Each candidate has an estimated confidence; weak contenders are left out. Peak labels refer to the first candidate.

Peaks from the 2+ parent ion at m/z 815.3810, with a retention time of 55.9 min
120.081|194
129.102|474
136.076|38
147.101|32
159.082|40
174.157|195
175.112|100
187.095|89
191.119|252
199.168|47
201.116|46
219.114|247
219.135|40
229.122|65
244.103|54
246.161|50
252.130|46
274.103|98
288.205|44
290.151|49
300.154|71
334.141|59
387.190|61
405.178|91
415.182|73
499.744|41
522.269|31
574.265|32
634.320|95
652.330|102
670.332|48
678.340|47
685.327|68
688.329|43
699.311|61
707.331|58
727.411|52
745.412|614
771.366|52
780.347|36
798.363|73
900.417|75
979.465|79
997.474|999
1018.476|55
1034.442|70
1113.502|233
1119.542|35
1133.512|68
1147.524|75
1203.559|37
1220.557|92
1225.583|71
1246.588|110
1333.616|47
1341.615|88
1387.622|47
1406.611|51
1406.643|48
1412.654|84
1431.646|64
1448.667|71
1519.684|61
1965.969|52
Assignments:
522.269,y_4
685.327,y_5
900.417,y_7
997.474,y_8
1225.583,y_10
219.114,b_2
290.151,b_3
405.178,b_4
979.465,y_8-H2O
191.119,a_2
300.154,int ADL
334.141,int FAD
415.182,int ADLD
120.081,imm(F)
136.076,imm(Y)
Candidate sequences:
  AFADLDPSQYFEAR [99%]
PTMs: none | Calculated mass: 1628.7471 Da | Precursor error: +0.2 ppm | Cleavages seen: 7 of 13 | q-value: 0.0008 | Neutral mass: 1628.747 Da

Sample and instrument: Protease: trypsin.